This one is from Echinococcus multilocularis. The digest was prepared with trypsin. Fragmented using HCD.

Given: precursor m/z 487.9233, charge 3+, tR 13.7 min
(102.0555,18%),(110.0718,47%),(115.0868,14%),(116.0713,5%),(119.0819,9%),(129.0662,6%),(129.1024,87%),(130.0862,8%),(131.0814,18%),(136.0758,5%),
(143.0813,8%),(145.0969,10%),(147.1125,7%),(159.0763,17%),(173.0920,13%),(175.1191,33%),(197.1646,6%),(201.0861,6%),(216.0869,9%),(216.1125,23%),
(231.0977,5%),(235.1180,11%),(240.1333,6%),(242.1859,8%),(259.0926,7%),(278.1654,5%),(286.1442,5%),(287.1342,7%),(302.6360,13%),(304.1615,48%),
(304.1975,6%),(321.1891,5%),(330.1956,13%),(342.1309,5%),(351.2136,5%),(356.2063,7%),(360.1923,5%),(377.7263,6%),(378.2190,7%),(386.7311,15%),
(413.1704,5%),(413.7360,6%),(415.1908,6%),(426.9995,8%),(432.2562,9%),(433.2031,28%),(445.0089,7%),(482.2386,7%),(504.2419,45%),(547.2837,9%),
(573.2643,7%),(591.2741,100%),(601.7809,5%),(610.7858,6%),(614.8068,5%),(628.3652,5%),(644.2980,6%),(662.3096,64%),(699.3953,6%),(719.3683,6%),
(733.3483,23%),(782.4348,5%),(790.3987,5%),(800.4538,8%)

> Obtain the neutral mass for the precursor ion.
The value is 1460.748 Da, the product of (m/z − 1.00728) and 3.

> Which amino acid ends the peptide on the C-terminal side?
Arginine (R)

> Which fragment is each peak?
y1 +R: 175.1191
y2 +E: 304.1615
y3 +E: 433.2031
y4 +A: 504.2419
y5 +S: 591.2741
y6 +A: 662.3096
y7 +A: 733.3483
y11++: 610.7858
b2 +KL: 242.1859
b5 +KEE: 628.3652
b7 +TA: 800.4538
y2-NH3: 287.1342
y3-H2O: 415.1908
y5-H2O: 573.2643
y6-H2O: 644.2980
y11-H2O++: 601.7809
b6-H2O++: 356.2063
b7-H2O: 782.4348
int AA-CO: 115.0868
int AS-CO: 131.0814
int AA: 143.0813
int TA-CO: 145.0969
int AS: 159.0763
int TA: 173.0920
int AE: 201.0861
int ET: 231.0977
int EE: 259.0926
immonium E: 102.0555

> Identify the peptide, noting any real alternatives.
1) KLKEETAASAEER: 99%

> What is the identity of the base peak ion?
The identity of the m/z 591.2741 peak is y5: the last 5 residues (SAEER), charge 1+.

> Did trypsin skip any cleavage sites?
2, C-terminal to K1 and K3.

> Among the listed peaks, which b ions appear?
b2, b5 and b7.